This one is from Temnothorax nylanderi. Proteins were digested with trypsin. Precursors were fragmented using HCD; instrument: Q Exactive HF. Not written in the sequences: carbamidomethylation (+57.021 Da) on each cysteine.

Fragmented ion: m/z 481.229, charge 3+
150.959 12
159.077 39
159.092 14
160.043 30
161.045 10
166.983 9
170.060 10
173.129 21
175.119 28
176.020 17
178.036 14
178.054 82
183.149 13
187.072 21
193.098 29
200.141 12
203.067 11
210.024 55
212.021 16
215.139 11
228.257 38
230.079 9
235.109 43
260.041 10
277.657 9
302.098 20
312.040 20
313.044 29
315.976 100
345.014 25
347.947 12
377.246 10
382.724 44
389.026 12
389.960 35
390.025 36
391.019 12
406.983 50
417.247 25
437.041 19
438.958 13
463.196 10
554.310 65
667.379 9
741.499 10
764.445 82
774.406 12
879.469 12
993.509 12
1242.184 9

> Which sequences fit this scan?
ADDFNDPIHLER [firm, 99%]

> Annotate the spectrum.
a(2) 159.077, y(1) 175.119, b(2) 187.072, y(4) 2+ 277.657, b(3) 302.098, y(6) 2+ 382.724, y(3) 417.247, y(4) 554.310, y(6) 764.445, y(7) 879.469, y(8) 993.509

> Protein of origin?
Uncharacterized protein LOC112467061 (LOC112467061, A0A6J1RAN4, Temnothorax curvispinosus), residues 173 to 184; the same sequence is also encoded elsewhere (other genes: 1).

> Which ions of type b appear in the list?
b2 and b3.

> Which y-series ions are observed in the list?
y1, y3, y4, y6, y7 and y8.

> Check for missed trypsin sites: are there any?
No missed cleavages.